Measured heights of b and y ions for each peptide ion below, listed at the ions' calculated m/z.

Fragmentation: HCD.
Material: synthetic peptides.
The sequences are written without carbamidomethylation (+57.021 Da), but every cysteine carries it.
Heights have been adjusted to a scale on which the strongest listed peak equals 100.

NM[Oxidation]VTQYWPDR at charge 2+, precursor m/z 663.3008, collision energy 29
175.119 17 y1
262.086 93 b2
290.146 3 y2
361.154 23 b3
387.199 73 y3
462.202 8 b4
483.227 1 y7++
573.278 39 y4
590.260 5 b5
606.279 1 y9++
736.341 39 y5
753.324 7 b6
864.400 32 y6
939.403 3 b7
965.448 100 y7
1064.516 69 y8

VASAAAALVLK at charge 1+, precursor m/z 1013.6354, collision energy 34
147.113 21 y1
260.197 13 y2
329.182 10 b4
359.265 20 y3
400.219 28 b5
471.256 40 b6
472.349 29 y4
542.293 100 b7
543.386 23 y5
614.424 14 y6
655.377 67 b8
754.446 21 b9

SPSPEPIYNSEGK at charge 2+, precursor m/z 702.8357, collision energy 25
147.113 2 y1
185.092 43 b2
204.134 12 y2
272.124 34 b3
333.177 2 y3
369.177 3 b4
405.703 1 y7++
420.209 5 y4
454.230 17 y8++
498.219 22 b5
518.751 3 y9++
534.252 9 y5
567.277 83 y10++
595.272 1 b6
610.793 75 y11++
659.320 25 y12++
697.315 17 y6
708.356 5 b7
810.399 3 y7
871.420 3 b8
907.452 100 y8
985.463 2 b9
1036.495 11 y9
1072.495 1 b10
1133.547 84 y10
1201.537 5 b11
1220.579 38 y11
1258.559 1 b12
1317.632 1 y12

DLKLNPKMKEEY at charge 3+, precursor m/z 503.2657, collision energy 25
182.081 40 y1
229.118 27 b2
311.124 1 y2
357.213 2 b3
405.248 4 b7++
440.166 2 y3
462.728 17 y7++
470.297 5 b4
470.768 3 b8++
519.750 5 y8++
534.815 4 b9++
568.261 5 y4
576.292 37 y9++
584.340 15 b5
599.337 9 b10++
640.339 100 y10++
663.858 26 b11++
681.393 3 b6
696.881 4 y11++
699.302 21 y5
924.450 3 y7

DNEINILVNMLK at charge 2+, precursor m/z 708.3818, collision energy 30
147.113 14 y1
230.077 53 b2
260.197 7 y2
359.120 69 b3
472.204 9 b4
505.280 32 y4
604.349 24 y5
717.433 67 y6
830.517 14 y7
944.560 100 y8
1057.644 40 y9
1186.686 9 y10

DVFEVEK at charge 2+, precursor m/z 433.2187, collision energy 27
147.113 39 y1
215.103 22 b2
276.155 7 y2
326.171 8 y5++
375.224 18 y3
375.705 6 y6++
504.266 12 y4
651.335 100 y5

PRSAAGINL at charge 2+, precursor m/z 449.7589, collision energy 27
132.102 31 y1
246.145 29 y2
254.161 5 b2
270.648 4 b6++
327.190 7 b7++
384.212 22 b8++
412.230 3 b4
483.267 15 b5
540.289 96 b6
653.373 100 b7
767.416 51 b8

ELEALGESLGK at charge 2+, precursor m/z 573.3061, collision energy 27
147.113 4 y1
204.134 10 y2
243.134 20 b2
317.218 3 y3
352.203 3 y7++
372.177 9 b3
387.721 2 y8++
404.250 12 y4
443.214 8 b4
452.243 2 y9++
508.785 2 y10++
533.293 6 y5
556.298 3 b5
590.314 100 y6
613.319 1 b6
703.398 39 y7
742.362 1 b7
774.436 37 y8
903.478 39 y9

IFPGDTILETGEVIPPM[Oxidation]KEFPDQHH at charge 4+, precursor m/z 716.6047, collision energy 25
156.077 5 y1
261.160 27 b2
317.141 2 y5++
421.194 4 y3
460.212 12 y11+++
497.906 2 y12+++
530.261 1 b5
626.633 3 y16+++
631.309 5 b6
633.274 9 y5
641.288 4 y10++
689.814 100 y11++
744.393 8 b7
746.356 26 y12++
780.342 2 y6
795.890 12 y13++
857.477 6 b8
860.412 9 y14++
868.420 67 y23+++
888.922 20 y15++
917.443 3 y24+++
939.446 13 y16++
986.519 5 b9
1003.967 7 y17++
1060.510 5 y18++
1087.567 1 b10
1225.089 1 y21++
1273.631 4 b12
1372.699 1 b13
1378.621 1 y11